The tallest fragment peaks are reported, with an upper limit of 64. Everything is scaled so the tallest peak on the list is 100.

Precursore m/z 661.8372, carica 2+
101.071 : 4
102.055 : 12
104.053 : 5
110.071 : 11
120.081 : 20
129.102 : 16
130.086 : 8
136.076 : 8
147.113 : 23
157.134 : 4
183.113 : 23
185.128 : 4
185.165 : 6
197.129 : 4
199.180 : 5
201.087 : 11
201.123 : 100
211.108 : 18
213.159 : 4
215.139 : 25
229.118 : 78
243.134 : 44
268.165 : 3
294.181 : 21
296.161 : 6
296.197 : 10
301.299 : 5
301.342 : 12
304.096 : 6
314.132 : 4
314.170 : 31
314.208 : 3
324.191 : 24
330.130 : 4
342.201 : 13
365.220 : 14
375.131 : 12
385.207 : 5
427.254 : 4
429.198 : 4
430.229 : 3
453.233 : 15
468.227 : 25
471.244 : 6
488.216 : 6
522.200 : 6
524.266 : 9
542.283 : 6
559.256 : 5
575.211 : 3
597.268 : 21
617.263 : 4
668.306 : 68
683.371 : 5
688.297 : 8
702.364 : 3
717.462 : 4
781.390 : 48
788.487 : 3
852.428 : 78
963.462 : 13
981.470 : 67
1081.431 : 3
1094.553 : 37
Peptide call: EVIEAIAECAFK
How sure: 99%
Also possible: none
Monoisotopic mass: 1321.6588 Da
Error: +0.8 ppm
Backbone bonds with an ion: 10 of 11
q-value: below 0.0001
Precursor neutral mass: 1321.660 Da
Ions assigned:
101.071 : 4 ?
102.055 : 12 a1
104.053 : 5 ?
110.071 : 11 ?
120.081 : 20 immonium F
129.102 : 16 y1-H2O
130.086 : 8 y1-NH3
136.076 : 8 ?
147.113 : 23 y1
157.134 : 4 int AI-CO
183.113 : 23 ?
185.128 : 4 int AI
185.165 : 6 int VI-CO
197.129 : 4 ?
199.180 : 5 ?
201.087 : 11 int EA
201.123 : 100 a2
211.108 : 18 b2-H2O
213.159 : 4 int VI
215.139 : 25 int IE-CO
229.118 : 78 b2
243.134 : 44 int IE
268.165 : 3 ?
294.181 : 21 y2
296.161 : 6 int IEA-H2O
296.197 : 10 ?
301.299 : 5 ?
301.342 : 12 ?
304.096 : 6 int AEC
314.132 : 4 ?
314.170 : 31 int IEA
314.208 : 3 a3
324.191 : 24 b3-H2O
330.130 : 4 ?
342.201 : 13 b3
365.220 : 14 y3
375.131 : 12 int AECA
385.207 : 5 int EAIA
427.254 : 4 int IEAI
429.198 : 4 ?
430.229 : 3 ?
453.233 : 15 b4-H2O
468.227 : 25 y4
471.244 : 6 b4
488.216 : 6 ?
522.200 : 6 ?
524.266 : 9 b5-H2O
542.283 : 6 b5
559.256 : 5 ?
575.211 : 3 ?
597.268 : 21 y5
617.263 : 4 ?
668.306 : 68 y6
683.371 : 5 ?
688.297 : 8 ?
702.364 : 3 ?
717.462 : 4 ?
781.390 : 48 y7
788.487 : 3 ?
852.428 : 78 y8
963.462 : 13 y9-H2O
981.470 : 67 y9
1081.431 : 3 ?
1094.553 : 37 y10

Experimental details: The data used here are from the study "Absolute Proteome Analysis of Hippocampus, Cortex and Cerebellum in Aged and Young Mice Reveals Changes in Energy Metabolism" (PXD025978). Sampled organism(s): Mus musculus. Conditions of this sample: strain: C57BL/10J; extract: SDS lysate, MED FASP LysC and trypsin digest. Proteins were cut into peptides with trypsin. The spectra come from Q Exactive HF, and fragmentation was by HCD.